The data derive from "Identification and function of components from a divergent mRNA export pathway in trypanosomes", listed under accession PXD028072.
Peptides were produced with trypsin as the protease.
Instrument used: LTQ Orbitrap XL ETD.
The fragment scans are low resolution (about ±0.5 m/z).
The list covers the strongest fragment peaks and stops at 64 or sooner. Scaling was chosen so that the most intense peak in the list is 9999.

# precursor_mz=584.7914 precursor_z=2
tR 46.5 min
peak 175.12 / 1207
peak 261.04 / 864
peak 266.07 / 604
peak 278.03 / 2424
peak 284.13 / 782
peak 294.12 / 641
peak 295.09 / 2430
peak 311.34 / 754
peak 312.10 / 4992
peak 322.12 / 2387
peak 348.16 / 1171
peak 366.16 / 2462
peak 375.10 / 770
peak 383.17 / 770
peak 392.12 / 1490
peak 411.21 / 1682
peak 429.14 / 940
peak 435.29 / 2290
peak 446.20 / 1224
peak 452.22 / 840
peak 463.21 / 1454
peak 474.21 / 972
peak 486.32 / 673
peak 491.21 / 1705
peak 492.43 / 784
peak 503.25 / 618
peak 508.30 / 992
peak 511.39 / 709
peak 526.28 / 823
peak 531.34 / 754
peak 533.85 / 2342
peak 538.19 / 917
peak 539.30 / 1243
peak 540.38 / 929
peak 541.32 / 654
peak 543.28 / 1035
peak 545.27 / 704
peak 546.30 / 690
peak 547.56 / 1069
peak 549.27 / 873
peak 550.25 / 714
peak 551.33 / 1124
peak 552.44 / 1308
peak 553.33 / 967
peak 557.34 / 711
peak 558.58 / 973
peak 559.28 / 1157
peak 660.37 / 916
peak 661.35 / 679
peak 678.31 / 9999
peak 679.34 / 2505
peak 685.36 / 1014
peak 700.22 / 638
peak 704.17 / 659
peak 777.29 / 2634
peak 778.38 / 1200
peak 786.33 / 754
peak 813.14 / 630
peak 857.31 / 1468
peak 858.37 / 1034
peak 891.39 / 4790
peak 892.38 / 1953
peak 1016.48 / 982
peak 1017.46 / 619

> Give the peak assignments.
y1 at 175.12, b2-NH3 at 261.04, b2 at 278.03, y2 at 322.12, b3-NH3 at 375.10, b3 at 392.12, y3 at 435.29, y7^2 at 446.20, a4 at 463.21, b4-NH3 at 474.21, b4 at 491.21, y8^2 at 503.25, y5 at 678.31, y5 isotope at 679.34, y6 at 777.29, y6 isotope at 778.38, y7 at 891.39, y7 isotope at 892.38

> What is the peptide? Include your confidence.
YNNVNELFR, 99%

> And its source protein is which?
Uncharacterized protein (C3747_44g141, A0A2V2X062), residues 146 to 154; number of other genes with the same peptide: 3.

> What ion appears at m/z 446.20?
The signal at m/z 446.20 corresponds to y7^2, namely the last 7 residues (NVNELFR), charge 2+.

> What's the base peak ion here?
m/z: 678.31 | Ion: y5 | Description: the last 5 residues (NELFR), charge 1+

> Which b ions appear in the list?
b2, b3 and b4.